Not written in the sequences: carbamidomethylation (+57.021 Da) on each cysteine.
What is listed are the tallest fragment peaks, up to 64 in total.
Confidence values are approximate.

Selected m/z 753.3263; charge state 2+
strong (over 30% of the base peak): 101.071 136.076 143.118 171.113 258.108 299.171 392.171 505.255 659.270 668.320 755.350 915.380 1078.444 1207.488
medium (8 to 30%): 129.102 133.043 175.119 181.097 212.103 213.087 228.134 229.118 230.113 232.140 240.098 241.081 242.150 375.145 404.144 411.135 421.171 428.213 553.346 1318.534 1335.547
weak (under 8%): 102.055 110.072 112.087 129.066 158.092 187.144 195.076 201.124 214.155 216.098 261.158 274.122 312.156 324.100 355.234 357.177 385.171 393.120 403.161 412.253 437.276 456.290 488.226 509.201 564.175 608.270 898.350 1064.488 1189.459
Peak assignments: 915.380 = y7 | 143.118 = a2 | 1078.444 = y8 | 101.071 = imm. Q | 755.350 = y6 | 171.113 = b2 | 1207.488 = y9 | 136.076 = imm. Y | 392.171 = y3 | 258.108 = QE internal | 299.171 = b3 | 505.255 = y4 | 659.270 = y10-H2O++ | 668.320 = y5 | 232.140 = y2 | 240.098 = QE-H2O internal | 133.043 = imm. C(cam) | 175.119 = y1 | 230.113 = QE-CO internal | 428.213 = b4 | 375.145 = y3-NH3 | 228.134 = VQ internal | 421.171 = QEY internal | 1335.547 = y10 | 411.135 = YCS internal | 898.350 = y7-NH3 | 488.226 = y4-NH3 | 393.120 = YCS-H2O internal | 274.122 = LC internal | 158.092 = y1-NH3 | 324.100 = YC internal | 403.161 = QEY-H2O internal | 112.087 = imm. R-NH3 | 357.177 = VQE internal | 102.055 = imm. E
Leading candidate: AVQEYCSYLCGR
How sure: near certain
Also possible: n/a
Elemental formula: C63H96N18O21S2
Explained intensity: 83%
Bond coverage: 10 of 11
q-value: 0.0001
Protein match: Tryptophan synthase (trp-3, P13228)
Neutral mass: 1504.638 Da
Residues whose order the peaks leave open: A1-V2

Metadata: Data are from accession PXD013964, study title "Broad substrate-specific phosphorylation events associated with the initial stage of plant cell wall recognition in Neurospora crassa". Sample: Neurospora crassa. Recorded for this sample: strain: FGSC 2489; genotype: wild type; medium: Vogel's salts, pre-grown on 2% sucrose; treatment: glucomannodextrins; dose: 2 mM; time: 2 minute. Proteins were subjected to digestion with trypsin. The mass spectrometer used for acquisition was Q Exactive.